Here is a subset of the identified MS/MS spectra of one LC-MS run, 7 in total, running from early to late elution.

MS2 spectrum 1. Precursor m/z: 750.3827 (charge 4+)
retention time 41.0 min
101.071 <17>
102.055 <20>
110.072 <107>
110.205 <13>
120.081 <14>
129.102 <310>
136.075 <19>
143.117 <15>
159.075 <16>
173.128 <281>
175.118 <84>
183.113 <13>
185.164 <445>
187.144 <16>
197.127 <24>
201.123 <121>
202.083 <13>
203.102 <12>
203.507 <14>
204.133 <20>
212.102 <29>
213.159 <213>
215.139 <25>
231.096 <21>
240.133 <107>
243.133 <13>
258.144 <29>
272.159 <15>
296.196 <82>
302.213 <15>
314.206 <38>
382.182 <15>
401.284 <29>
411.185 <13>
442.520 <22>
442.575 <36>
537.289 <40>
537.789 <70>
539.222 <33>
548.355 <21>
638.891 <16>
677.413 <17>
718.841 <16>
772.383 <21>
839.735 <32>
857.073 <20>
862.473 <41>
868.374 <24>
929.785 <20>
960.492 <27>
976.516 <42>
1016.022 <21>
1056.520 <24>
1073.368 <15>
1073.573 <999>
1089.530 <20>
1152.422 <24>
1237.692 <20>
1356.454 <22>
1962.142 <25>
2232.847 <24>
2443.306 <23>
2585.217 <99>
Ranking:
- VLTVASNHEETKETEEKPNGEQFLIR (0.90)
Error: -0.9 ppm; Share of listed intensity explained: 73%; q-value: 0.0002; Measured neutral mass: 2997.502 Da
Explained peaks:
101.071 <17> (immonium Q)
102.055 <20> (immonium E)
110.072 <107> (immonium H)
110.205 <13> (?)
120.081 <14> (immonium F)
129.102 <310> (?)
136.075 <19> (?)
143.117 <15> (?)
159.075 <16> (int AS)
173.128 <281> (int TV-CO)
175.118 <84> (y1)
183.113 <13> (int TV-H2O)
185.164 <445> (a2)
187.144 <16> (int LT-CO)
197.127 <24> (int LT-H2O)
201.123 <121> (int TV)
202.083 <13> (int SN)
203.102 <12> (int ET-CO)
203.507 <14> (?)
204.133 <20> (?)
212.102 <29> (int PN)
213.159 <213> (b2)
215.139 <25> (int LT)
231.096 <21> (int ET)
240.133 <107> (int KE-H2O)
243.133 <13> (?)
258.144 <29> (int KE)
272.159 <15> (int TVA)
296.196 <82> (b3-H2O)
302.213 <15> (?)
314.206 <38> (b3)
382.182 <15> (?)
401.284 <29> (y3)
411.185 <13> (?)
442.520 <22> (?)
442.575 <36> (?)
537.289 <40> (y9^2+)
537.789 <70> (?)
539.222 <33> (?)
548.355 <21> (y4)
638.891 <16> (?)
677.413 <17> (?)
718.841 <16> (?)
772.383 <21> (y13-NH3^2+)
839.735 <32> (?)
857.073 <20> (?)
862.473 <41> (y7)
868.374 <24> (?)
929.785 <20> (?)
960.492 <27> (?)
976.516 <42> (y8)
1016.022 <21> (?)
1056.520 <24> (?)
1073.368 <15> (?)
1073.573 <999> (y9)
1089.530 <20> (?)
1152.422 <24> (?)
1237.692 <20> (?)
1356.454 <22> (?)
1962.142 <25> (?)
2232.847 <24> (?)
2443.306 <23> (?)
2585.217 <99> (?)

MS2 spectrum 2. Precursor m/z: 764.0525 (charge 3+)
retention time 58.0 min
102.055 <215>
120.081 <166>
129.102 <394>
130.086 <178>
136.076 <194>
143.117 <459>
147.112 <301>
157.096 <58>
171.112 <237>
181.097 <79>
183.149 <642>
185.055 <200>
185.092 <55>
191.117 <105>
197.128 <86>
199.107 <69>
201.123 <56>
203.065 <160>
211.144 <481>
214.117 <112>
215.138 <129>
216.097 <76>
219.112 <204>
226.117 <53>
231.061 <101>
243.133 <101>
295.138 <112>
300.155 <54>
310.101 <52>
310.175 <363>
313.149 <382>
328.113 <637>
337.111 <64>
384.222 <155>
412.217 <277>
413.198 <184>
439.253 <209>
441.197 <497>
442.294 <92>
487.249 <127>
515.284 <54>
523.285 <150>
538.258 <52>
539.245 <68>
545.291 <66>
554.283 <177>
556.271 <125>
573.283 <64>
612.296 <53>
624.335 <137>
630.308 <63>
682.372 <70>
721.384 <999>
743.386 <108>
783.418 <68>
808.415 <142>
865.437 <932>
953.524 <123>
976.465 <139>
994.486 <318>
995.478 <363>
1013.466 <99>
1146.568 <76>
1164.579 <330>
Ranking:
- DDPLIDKDTIGLEGSPTNVYK (0.99)
Error: -0.9 ppm; Share of listed intensity explained: 81%; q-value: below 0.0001; Measured neutral mass: 2289.136 Da
Explained peaks:
102.055 <215> (immonium E)
120.081 <166> (?)
129.102 <394> (y1-H2O)
130.086 <178> (y1-NH3)
136.076 <194> (immonium Y)
143.117 <459> (int IG-CO)
147.112 <301> (y1)
157.096 <58> (int SP-CO)
171.112 <237> (int IG)
181.097 <79> (int PT-H2O)
183.149 <642> (int PL-CO)
185.055 <200> (?)
185.092 <55> (int SP)
191.117 <105> (?)
197.128 <86> (int TI-H2O)
199.107 <69> (int PT)
201.123 <56> (?)
203.065 <160> (a2)
211.144 <481> (int PL)
214.117 <112> (int NV)
215.138 <129> (int TI)
216.097 <76> (int TN)
219.112 <204> (?)
226.117 <53> (?)
231.061 <101> (b2)
243.133 <101> (int LE)
295.138 <112> (int PTN-H2O)
300.155 <54> (int GLE)
310.101 <52> (b3-H2O)
310.175 <363> (y2)
313.149 <382> (int PTN)
328.113 <637> (b3)
337.111 <64> (?)
384.222 <155> (?)
412.217 <277> (int PTNV)
413.198 <184> (a4)
439.253 <209> (int DPLI)
441.197 <497> (b4)
442.294 <92> (?)
487.249 <127> (?)
515.284 <54> (?)
523.285 <150> (y4)
538.258 <52> (?)
539.245 <68> (?)
545.291 <66> (?)
554.283 <177> (b5)
556.271 <125> (?)
573.283 <64> (?)
612.296 <53> (?)
624.335 <137> (y5)
630.308 <63> (?)
682.372 <70> (int PLIDKD)
721.384 <999> (y6)
743.386 <108> (?)
783.418 <68> (?)
808.415 <142> (y7)
865.437 <932> (y8)
953.524 <123> (?)
976.465 <139> (y9-H2O)
994.486 <318> (y9)
995.478 <363> (?)
1013.466 <99> (b9)
1146.568 <76> (y11-H2O)
1164.579 <330> (y11)

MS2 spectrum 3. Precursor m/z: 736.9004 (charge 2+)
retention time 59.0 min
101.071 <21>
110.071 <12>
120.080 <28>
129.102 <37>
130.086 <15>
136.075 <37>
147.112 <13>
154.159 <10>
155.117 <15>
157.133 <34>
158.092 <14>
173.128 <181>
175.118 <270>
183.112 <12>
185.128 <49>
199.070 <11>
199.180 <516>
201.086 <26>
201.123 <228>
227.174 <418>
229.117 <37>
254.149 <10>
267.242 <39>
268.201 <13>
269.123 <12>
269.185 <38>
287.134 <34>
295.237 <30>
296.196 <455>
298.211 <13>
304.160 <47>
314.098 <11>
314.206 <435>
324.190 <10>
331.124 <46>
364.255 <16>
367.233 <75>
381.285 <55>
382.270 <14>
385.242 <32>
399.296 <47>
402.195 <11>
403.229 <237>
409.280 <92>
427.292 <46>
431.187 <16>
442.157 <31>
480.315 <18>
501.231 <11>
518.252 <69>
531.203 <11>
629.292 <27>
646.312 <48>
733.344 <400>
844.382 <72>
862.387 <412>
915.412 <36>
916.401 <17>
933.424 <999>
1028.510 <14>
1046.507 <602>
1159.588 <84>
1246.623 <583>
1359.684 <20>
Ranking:
- LLSLLAESQDVER (0.99)
Error: -1.3 ppm; Share of listed intensity explained: 91%; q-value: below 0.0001; Measured neutral mass: 1471.786 Da
Explained peaks:
101.071 <21> (immonium Q)
110.071 <12> (?)
120.080 <28> (?)
129.102 <37> (?)
130.086 <15> (?)
136.075 <37> (?)
147.112 <13> (?)
154.159 <10> (?)
155.117 <15> (?)
157.133 <34> (int LA-CO)
158.092 <14> (y1-NH3)
173.128 <181> (int LS-CO)
175.118 <270> (y1)
183.112 <12> (int LS-H2O)
185.128 <49> (int LA)
199.070 <11> (?)
199.180 <516> (a2)
201.086 <26> (int AE)
201.123 <228> (int LS)
227.174 <418> (b2)
229.117 <37> (int VE)
254.149 <10> (?)
267.242 <39> (?)
268.201 <13> (?)
269.123 <12> (?)
269.185 <38> (?)
287.134 <34> (y2-NH3)
295.237 <30> (?)
296.196 <455> (b3-H2O)
298.211 <13> (int LLA)
304.160 <47> (y2)
314.098 <11> (?)
314.206 <435> (b3)
324.190 <10> (?)
331.124 <46> (int SQD)
364.255 <16> (?)
367.233 <75> (?)
381.285 <55> (?)
382.270 <14> (?)
385.242 <32> (int SLLA)
399.296 <47> (a4)
402.195 <11> (?)
403.229 <237> (y3)
409.280 <92> (b4-H2O)
427.292 <46> (b4)
431.187 <16> (?)
442.157 <31> (?)
480.315 <18> (?)
501.231 <11> (y4-NH3)
518.252 <69> (y4)
531.203 <11> (?)
629.292 <27> (y5-NH3)
646.312 <48> (y5)
733.344 <400> (y6)
844.382 <72> (y7-H2O)
862.387 <412> (y7)
915.412 <36> (y8-H2O)
916.401 <17> (y8-NH3)
933.424 <999> (y8)
1028.510 <14> (?)
1046.507 <602> (y9)
1159.588 <84> (y10)
1246.623 <583> (y11)
1359.684 <20> (?)

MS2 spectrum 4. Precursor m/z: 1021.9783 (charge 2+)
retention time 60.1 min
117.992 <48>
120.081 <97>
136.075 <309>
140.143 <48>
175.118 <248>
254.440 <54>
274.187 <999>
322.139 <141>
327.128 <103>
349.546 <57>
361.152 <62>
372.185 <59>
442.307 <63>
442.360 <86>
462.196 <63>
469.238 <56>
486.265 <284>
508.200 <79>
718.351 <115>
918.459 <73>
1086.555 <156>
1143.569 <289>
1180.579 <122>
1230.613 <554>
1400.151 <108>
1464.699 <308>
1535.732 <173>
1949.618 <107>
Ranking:
- ADTGYASFSGPATVTMPDVR (0.99)
Error: +0.3 ppm; Share of listed intensity explained: 83%; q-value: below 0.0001; Measured neutral mass: 2041.942 Da
Explained peaks:
117.992 <48> (?)
120.081 <97> (immonium F)
136.075 <309> (immonium Y)
140.143 <48> (?)
175.118 <248> (y1)
254.440 <54> (?)
274.187 <999> (y2)
322.139 <141> (int TGY)
327.128 <103> (b4-H2O)
349.546 <57> (?)
361.152 <62> (?)
372.185 <59> (y3-NH3)
442.307 <63> (?)
442.360 <86> (?)
462.196 <63> (?)
469.238 <56> (y4-NH3)
486.265 <284> (y4)
508.200 <79> (b5)
718.351 <115> (y6)
918.459 <73> (y8)
1086.555 <156> (y10)
1143.569 <289> (y11)
1180.579 <122> (?)
1230.613 <554> (y12)
1400.151 <108> (?)
1464.699 <308> (y14)
1535.732 <173> (y15)
1949.618 <107> (?)

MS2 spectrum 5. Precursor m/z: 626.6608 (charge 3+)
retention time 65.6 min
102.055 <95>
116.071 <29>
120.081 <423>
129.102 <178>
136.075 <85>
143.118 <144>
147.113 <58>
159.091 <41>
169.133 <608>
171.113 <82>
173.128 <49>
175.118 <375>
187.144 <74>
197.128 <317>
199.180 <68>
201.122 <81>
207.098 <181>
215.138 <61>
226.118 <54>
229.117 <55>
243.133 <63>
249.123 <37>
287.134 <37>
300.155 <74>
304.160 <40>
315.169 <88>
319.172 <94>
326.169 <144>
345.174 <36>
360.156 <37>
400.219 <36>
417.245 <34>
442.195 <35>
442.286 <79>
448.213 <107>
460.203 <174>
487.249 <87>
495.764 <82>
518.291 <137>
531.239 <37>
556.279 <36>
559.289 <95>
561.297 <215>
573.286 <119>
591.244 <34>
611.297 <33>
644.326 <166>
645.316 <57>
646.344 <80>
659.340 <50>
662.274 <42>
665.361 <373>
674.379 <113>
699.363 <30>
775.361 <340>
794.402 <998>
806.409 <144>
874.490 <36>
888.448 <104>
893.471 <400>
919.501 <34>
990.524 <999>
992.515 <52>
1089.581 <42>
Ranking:
- TDKDIAMIPVEFTIER (0.99)
Error: +0.1 ppm; Share of listed intensity explained: 73%; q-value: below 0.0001; Measured neutral mass: 1876.961 Da
Explained peaks:
102.055 <95> (immonium E)
116.071 <29> (?)
120.081 <423> (immonium F)
129.102 <178> (?)
136.075 <85> (?)
143.118 <144> (?)
147.113 <58> (?)
159.091 <41> (?)
169.133 <608> (int PV-CO)
171.113 <82> (?)
173.128 <49> (?)
175.118 <375> (y1)
187.144 <74> (int TI-CO)
197.128 <317> (int PV)
199.180 <68> (?)
201.122 <81> (int DI-CO)
207.098 <181> (?)
215.138 <61> (int TI)
226.118 <54> (?)
229.117 <55> (int DI)
243.133 <63> (int IE)
249.123 <37> (int FT)
287.134 <37> (y2-NH3)
300.155 <74> (int DIA)
304.160 <40> (y2)
315.169 <88> (?)
319.172 <94> (?)
326.169 <144> (int PVE)
345.174 <36> (b3)
360.156 <37> (?)
400.219 <36> (y3-NH3)
417.245 <34> (y3)
442.195 <35> (b4-H2O)
442.286 <79> (?)
448.213 <107> (?)
460.203 <174> (b4)
487.249 <87> (y8-NH3^2+)
495.764 <82> (y8^2+)
518.291 <137> (y4)
531.239 <37> (?)
556.279 <36> (?)
559.289 <95> (?)
561.297 <215> (?)
573.286 <119> (b5)
591.244 <34> (?)
611.297 <33> (?)
644.326 <166> (b6)
645.316 <57> (?)
646.344 <80> (?)
659.340 <50> (?)
662.274 <42> (?)
665.361 <373> (y5)
674.379 <113> (?)
699.363 <30> (?)
775.361 <340> (b7)
794.402 <998> (y6)
806.409 <144> (?)
874.490 <36> (?)
888.448 <104> (b8)
893.471 <400> (y7)
919.501 <34> (?)
990.524 <999> (y8)
992.515 <52> (?)
1089.581 <42> (?)

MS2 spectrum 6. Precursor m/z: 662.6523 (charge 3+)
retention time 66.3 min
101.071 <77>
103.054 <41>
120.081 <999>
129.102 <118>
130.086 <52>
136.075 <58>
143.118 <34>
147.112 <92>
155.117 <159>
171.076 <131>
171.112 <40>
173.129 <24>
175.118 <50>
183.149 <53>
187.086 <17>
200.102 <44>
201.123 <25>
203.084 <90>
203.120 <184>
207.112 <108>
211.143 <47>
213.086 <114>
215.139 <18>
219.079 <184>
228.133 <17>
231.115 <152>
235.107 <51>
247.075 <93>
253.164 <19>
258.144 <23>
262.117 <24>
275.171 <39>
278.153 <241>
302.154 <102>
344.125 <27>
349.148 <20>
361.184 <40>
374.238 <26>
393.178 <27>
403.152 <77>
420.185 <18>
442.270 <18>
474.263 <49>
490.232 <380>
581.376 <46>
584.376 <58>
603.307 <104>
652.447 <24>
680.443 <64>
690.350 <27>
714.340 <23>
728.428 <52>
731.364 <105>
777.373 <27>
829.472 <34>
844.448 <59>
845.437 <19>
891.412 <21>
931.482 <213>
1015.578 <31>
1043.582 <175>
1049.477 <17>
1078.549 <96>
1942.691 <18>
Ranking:
- VMAVNSFAQFNSSLPDMK (0.99)
Error: -1.8 ppm; Share of listed intensity explained: 68%; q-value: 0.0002; Measured neutral mass: 1984.935 Da
Explained peaks:
101.071 <77> (immonium Q)
103.054 <41> (?)
120.081 <999> (immonium F)
129.102 <118> (y1-H2O)
130.086 <52> (y1-NH3)
136.075 <58> (?)
143.118 <34> (int AV-CO)
147.112 <92> (y1)
155.117 <159> (?)
171.076 <131> (?)
171.112 <40> (int AV)
173.129 <24> (int SL-CO)
175.118 <50> (?)
183.149 <53> (int LP-CO)
187.086 <17> (?)
200.102 <44> (int AQ)
201.123 <25> (int SL)
203.084 <90> (int MA)
203.120 <184> (a2)
207.112 <108> (int SF-CO)
211.143 <47> (int LP)
213.086 <114> (int PD)
215.139 <18> (?)
219.079 <184> (int DM-CO)
228.133 <17> (?)
231.115 <152> (b2)
235.107 <51> (int SF)
247.075 <93> (int DM)
253.164 <19> (?)
258.144 <23> (?)
262.117 <24> (int FN)
275.171 <39> (?)
278.153 <241> (y2)
302.154 <102> (b3)
344.125 <27> (int PDM)
349.148 <20> (int NSF)
361.184 <40> (?)
374.238 <26> (?)
393.178 <27> (y3)
403.152 <77> (?)
420.185 <18> (int NSFA)
442.270 <18> (?)
474.263 <49> (?)
490.232 <380> (y4)
581.376 <46> (?)
584.376 <58> (?)
603.307 <104> (y5)
652.447 <24> (?)
680.443 <64> (?)
690.350 <27> (y6)
714.340 <23> (?)
728.428 <52> (?)
731.364 <105> (b7-H2O)
777.373 <27> (y7)
829.472 <34> (?)
844.448 <59> (?)
845.437 <19> (?)
891.412 <21> (y8)
931.482 <213> (?)
1015.578 <31> (?)
1043.582 <175> (?)
1049.477 <17> (?)
1078.549 <96> (?)
1942.691 <18> (?)
Apparently also in the isolation window: IRPLTVFSELTGSPIVQK/3 at m/z 662.39, with 275.171 -> y2 | 374.238 -> y3 | 581.376 -> b5 | 584.376 -> y5 | 680.443 -> b6 | 728.428 -> y7 | 829.472 -> y8 | 1043.582 -> b9

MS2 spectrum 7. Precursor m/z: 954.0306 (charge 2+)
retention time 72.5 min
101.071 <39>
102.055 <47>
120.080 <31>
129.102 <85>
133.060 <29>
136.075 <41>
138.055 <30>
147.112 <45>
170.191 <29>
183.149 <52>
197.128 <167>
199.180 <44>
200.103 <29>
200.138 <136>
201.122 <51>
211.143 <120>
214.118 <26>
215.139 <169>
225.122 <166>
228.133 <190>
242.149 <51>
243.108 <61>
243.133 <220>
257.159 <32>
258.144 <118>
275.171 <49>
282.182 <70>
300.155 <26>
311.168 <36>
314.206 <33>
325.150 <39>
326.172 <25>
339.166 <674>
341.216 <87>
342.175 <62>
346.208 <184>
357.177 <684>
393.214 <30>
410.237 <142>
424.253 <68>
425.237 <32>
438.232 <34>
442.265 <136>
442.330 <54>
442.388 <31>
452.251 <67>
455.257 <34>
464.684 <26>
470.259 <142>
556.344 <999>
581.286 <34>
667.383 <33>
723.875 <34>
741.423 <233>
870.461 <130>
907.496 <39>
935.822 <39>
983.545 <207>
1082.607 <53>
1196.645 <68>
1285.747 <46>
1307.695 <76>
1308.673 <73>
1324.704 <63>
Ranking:
- ELNLIQNVIEGQPLAQK (0.99)
Error: -3.0 ppm; Share of listed intensity explained: 85%; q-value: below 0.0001; Measured neutral mass: 1906.047 Da
Explained peaks:
101.071 <39> (immonium Q)
102.055 <47> (a1)
120.080 <31> (?)
129.102 <85> (y1-H2O)
133.060 <29> (?)
136.075 <41> (?)
138.055 <30> (?)
147.112 <45> (y1)
170.191 <29> (?)
183.149 <52> (int PL-CO)
197.128 <167> (?)
199.180 <44> (?)
200.103 <29> (int AQ)
200.138 <136> (int LN-CO)
201.122 <51> (?)
211.143 <120> (int PL)
214.118 <26> (int NV)
215.139 <169> (a2)
225.122 <166> (b2-H2O)
228.133 <190> (int LN)
242.149 <51> (int IQ)
243.108 <61> (int QN)
243.133 <220> (b2)
257.159 <32> (y2-H2O)
258.144 <118> (y2-NH3)
275.171 <49> (y2)
282.182 <70> (int PLA)
300.155 <26> (int IEG)
311.168 <36> (?)
314.206 <33> (?)
325.150 <39> (?)
326.172 <25> (?)
339.166 <674> (b3-H2O)
341.216 <87> (int LNL)
342.175 <62> (int QNV)
346.208 <184> (y3)
357.177 <684> (b3)
393.214 <30> (?)
410.237 <142> (int QPLA)
424.253 <68> (?)
425.237 <32> (?)
438.232 <34> (?)
442.265 <136> (y4-NH3)
442.330 <54> (?)
442.388 <31> (?)
452.251 <67> (b4-H2O)
455.257 <34> (int IQNV)
464.684 <26> (?)
470.259 <142> (b4)
556.344 <999> (y5)
581.286 <34> (?)
667.383 <33> (y6-NH3)
723.875 <34> (?)
741.423 <233> (y7)
870.461 <130> (y8)
907.496 <39> (b8-NH3)
935.822 <39> (?)
983.545 <207> (y9)
1082.607 <53> (y10)
1196.645 <68> (y11)
1285.747 <46> (?)
1307.695 <76> (y12-NH3)
1308.673 <73> (?)
1324.704 <63> (y12)

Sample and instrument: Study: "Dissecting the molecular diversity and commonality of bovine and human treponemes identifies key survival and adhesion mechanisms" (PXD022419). Digestion enzyme: trypsin. Instrument of acquisition: Q Exactive.